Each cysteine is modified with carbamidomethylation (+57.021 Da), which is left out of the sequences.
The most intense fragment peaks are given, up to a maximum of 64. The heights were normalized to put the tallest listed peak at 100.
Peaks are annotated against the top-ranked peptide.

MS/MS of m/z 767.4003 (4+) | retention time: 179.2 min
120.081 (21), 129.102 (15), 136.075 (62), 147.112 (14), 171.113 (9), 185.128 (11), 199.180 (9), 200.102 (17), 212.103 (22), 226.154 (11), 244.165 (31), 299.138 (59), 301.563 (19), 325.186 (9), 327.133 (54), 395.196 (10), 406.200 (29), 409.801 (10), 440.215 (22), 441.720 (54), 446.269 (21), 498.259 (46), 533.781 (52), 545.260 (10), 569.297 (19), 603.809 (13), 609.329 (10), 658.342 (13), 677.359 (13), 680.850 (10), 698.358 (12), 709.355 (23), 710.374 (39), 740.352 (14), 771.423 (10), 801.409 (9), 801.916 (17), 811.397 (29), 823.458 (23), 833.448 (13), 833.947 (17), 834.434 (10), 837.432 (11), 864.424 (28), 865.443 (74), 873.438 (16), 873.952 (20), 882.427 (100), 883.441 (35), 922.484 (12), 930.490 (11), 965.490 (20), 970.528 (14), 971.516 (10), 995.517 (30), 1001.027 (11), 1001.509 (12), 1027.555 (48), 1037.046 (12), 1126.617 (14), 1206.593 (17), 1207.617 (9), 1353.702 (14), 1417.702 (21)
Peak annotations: 147.112 is y1, 446.269 is y4, 609.329 is y5, 710.374 is y6, 823.458 is y7, 970.528 is y8, 1027.555 is y9, 1126.617 is y10, 680.850 is y12^2+, 1417.702 is y13, 709.355 is y13^2+, 801.409 is y15^2+, 865.443 is y17^2+, 965.490 is y19^2+, 1001.027 is y20^2+, 440.215 is b5, 740.352 is b9, 811.397 is b10, 882.427 is b11, 995.517 is b12, 129.102 is y1-H2O, 1353.702 is y13-CH4SO, 677.359 is y13-CH4SO^2+, 833.448 is y17-CH4SO^2+, 864.424 is b11-H2O, 1206.593 is b15-H2O, 171.113 is int(VA), 185.128 is int(AL), 200.102 is int(GAA), 212.103 is int(PGG), 120.081 is imm(F), 136.075 is imm(Y), 801.916 is y15^2+ 13C, 833.947 is y17-CH4SO^2+ 13C
Assignment: SPTPGGGSVAALAASLGAALGSM[Oxidation]VGFLTYGNKK (prob. 99%)
Modified residues: oxidation on M23 | Chemical formula: C135H220N36O43S | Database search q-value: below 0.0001 | From protein: Formimidoyltransferase-cyclodeaminase (DPMN_065497, A0A9D3YTN5) | Protein positions: 350-382 | Precursor neutral mass: 3065.572 Da | Residues whose order the peaks leave open: S1-G5, G6-V9, S15-L16, G17-A18, A19-L20, S22-M23, G30-K32

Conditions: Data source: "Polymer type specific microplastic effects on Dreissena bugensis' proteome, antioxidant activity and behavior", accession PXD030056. Sample: Dreissena rostriformis bugensis. Recorded for this sample: material: digestive gland. The digestion used trypsin. The instrument used was Q Exactive HF-X.